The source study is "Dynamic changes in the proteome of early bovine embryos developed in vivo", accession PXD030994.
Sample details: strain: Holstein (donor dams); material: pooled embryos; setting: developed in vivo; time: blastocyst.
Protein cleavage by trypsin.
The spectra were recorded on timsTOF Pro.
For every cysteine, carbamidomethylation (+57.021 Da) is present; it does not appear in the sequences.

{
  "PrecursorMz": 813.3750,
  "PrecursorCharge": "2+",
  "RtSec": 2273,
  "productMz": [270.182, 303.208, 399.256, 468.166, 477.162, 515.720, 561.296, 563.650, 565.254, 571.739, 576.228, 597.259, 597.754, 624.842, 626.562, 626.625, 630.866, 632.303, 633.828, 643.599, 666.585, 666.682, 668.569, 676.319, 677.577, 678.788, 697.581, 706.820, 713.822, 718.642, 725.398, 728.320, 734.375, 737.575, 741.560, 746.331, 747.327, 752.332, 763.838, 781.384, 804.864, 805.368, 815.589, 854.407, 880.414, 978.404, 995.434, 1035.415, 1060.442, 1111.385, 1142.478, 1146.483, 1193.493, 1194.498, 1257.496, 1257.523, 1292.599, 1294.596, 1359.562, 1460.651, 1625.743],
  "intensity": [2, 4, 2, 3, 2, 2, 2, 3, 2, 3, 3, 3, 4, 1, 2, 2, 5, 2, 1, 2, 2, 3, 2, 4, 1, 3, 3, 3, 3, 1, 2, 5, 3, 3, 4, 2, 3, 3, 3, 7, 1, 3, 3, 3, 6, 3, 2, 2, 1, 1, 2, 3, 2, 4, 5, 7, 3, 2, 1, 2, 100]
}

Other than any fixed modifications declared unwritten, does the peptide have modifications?
Yes, specifically oxidation on M6.

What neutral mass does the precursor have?
1624.735 Da [(m/z − 1.00728) × 2].

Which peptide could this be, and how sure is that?
GLVVDM[Oxidation]DGFDEERK
How sure: 99%
Close rivals: none found

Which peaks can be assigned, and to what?
270.182 -> b3, 303.208 -> y2, 561.296 -> y4, 571.739 -> y9++, 676.319 -> y5, 678.788 -> y11++, 728.320 -> y12++, 746.331 -> b7, 804.864 -> precursor-NH3++, 805.368 -> y6-H2O, 880.414 -> y7, 978.404 -> y8-NH3, 995.434 -> y8, 1142.478 -> y9, 1193.493 -> y10-CH4SO, 1194.498 -> b11, 1257.496 -> y10, 1625.743 -> precursor

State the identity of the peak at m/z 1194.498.
The peak at m/z 1194.498 comes from b11, that is, the first 11 residues (GLVVDMDGFDE), charge 1+.

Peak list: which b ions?
b3, b7 and b11.